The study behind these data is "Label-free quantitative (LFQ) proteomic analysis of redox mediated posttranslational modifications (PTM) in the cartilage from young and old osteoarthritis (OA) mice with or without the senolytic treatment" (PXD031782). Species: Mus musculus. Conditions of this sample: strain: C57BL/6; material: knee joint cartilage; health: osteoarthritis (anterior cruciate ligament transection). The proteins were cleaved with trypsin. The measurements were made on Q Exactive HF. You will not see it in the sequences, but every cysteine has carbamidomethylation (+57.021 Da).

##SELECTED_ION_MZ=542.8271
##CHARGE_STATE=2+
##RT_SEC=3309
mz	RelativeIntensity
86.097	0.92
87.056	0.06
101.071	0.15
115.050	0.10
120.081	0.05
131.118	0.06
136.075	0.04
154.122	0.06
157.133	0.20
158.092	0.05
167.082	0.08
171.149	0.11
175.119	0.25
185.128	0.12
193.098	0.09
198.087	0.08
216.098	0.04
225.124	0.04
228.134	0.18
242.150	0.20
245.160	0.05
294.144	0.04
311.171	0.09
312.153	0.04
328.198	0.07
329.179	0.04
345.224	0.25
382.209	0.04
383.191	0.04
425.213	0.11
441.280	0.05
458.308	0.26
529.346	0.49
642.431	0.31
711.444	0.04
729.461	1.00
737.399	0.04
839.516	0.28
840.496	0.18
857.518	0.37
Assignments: 175.119 [y1 +R], 345.224 [y3 +GL], 458.308 [y4 +L], 529.346 [y5 +A], 642.431 [y6 +L], 729.461 [y7 +S], 857.518 [y8 +Q], 115.050 [b1 +[Carbamyl]-A], 228.134 [b2 +L], 158.092 [y1-NH3], 441.280 [y4-NH3], 839.516 [y8-H2O], 840.496 [y8-NH3], 425.213 [b4-H2O], 87.056 [a1], 328.198 [a3], 157.133 [int(LA-CO)], 185.128 [int(LA)], 198.087 [int(QS-H2O)], 216.098 [int(QS)], 242.150 [int(LQ)], 86.097 [Imm-L/I], 101.071 [Imm-Q]
Best candidate: [Carbamyl]-ALQSLALGLR (prob. 80%)